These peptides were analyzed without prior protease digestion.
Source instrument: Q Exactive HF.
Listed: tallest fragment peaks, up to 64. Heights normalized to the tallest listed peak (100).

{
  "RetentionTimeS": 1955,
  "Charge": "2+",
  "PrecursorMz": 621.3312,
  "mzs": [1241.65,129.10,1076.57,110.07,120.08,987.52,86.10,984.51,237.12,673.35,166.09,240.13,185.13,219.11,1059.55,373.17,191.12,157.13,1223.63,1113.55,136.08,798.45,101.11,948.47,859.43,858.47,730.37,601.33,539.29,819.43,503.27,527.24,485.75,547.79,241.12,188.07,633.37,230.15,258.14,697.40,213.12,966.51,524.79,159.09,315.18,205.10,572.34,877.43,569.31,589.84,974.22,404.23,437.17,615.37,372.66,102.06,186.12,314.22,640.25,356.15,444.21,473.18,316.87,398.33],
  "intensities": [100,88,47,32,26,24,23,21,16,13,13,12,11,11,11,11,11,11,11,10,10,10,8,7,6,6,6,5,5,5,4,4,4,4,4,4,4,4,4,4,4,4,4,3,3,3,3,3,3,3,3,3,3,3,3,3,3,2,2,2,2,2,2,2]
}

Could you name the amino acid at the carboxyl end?
Phenylalanine, i.e. F.

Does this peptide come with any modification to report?
No, none.

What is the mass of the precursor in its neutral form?
Take the m/z, subtract 1.00728, multiply what remains by 2, and you get 1240.648 Da.

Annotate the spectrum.
166.09: y1 +F
237.12: y2 +A
569.31: y5 +GKF
697.40: y6 +K
798.45: y7 +T
984.51: y9 +DA
1113.55: y10 +E
258.14: b2 +KE
373.17: b3 +D
444.21: b4 +A
673.35: b6 +TK
730.37: b7 +G
858.47: b8 +K
503.27: b9^2+ +F
1076.57: b10 +A
219.11: y2-18
966.51: y9-18
240.13: b2-18
241.12: b2-17
356.15: b3-17
527.24: b5-18
987.52: b9-18
1059.55: b10-17
101.11: a1
230.15: a2
1241.65: precursor
314.22: internal-KGK
404.23: internal-GKFA
102.06: Imm-E
120.08: Imm-F

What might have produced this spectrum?
KEDATKGKFAF
Est. probability: 99%

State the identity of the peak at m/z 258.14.
m/z 258.14 is assigned as b2, that is, the first 2 residues (KE), charge 1+.

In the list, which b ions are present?
b2, b3, b4, b6, b7, b8, b9 and b10.

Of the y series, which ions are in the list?
y1, y2, y5, y6, y7, y9 and y10.